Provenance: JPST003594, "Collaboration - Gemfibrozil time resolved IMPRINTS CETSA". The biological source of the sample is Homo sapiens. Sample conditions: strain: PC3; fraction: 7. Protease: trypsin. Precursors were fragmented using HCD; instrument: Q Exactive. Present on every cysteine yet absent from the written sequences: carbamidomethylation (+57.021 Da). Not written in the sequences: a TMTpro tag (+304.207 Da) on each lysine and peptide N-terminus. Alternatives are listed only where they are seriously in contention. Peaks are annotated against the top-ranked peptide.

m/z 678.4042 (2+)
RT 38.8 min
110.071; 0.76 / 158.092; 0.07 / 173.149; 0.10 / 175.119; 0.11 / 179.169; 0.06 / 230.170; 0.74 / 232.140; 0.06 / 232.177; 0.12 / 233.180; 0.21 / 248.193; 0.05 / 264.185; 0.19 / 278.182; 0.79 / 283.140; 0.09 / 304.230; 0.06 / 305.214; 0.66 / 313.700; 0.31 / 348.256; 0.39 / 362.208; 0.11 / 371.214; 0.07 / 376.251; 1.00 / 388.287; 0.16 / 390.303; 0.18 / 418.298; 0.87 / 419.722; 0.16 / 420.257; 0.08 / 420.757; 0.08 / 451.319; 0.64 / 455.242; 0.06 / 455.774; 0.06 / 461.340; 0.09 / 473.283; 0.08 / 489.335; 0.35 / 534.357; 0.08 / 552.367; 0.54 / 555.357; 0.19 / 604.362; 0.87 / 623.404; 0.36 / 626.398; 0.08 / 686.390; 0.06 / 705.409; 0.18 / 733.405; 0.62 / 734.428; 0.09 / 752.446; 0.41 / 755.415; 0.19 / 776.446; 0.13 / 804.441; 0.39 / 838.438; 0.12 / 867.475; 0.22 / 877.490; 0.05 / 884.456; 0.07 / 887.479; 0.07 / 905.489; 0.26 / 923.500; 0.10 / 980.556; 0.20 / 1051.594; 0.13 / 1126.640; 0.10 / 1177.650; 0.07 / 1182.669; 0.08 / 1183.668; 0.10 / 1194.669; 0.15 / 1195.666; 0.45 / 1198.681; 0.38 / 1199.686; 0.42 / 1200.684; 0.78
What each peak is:
- 376.251: b1
- 604.362: b3
- 305.214: tag ion
- 451.319: y1
- 733.405: b4
- 552.367: y2
- 752.446: y4
- 804.441: b5
- 348.256: a1
- 623.404: y3
- 489.335: b2
- 905.489: b6
- 867.475: y5
- 980.556: y6
- 705.409: a4
- 776.446: a5
- 461.340: a2
- 534.357: y2-H2O
- 887.479: b6-H2O
- 877.490: a6
Match: ALDEATK
Estimated confidence: 0.99
Mods: only the fixed ones
Precursor error: -1.1 ppm
Bonds covered: 6 of 6
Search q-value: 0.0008
From protein: Medium-chain specific acyl-CoA dehydrogenase, mitochondrial (ACADM, P11310)
Protein's organism: Homo sapiens
Residues the ladder does not order: none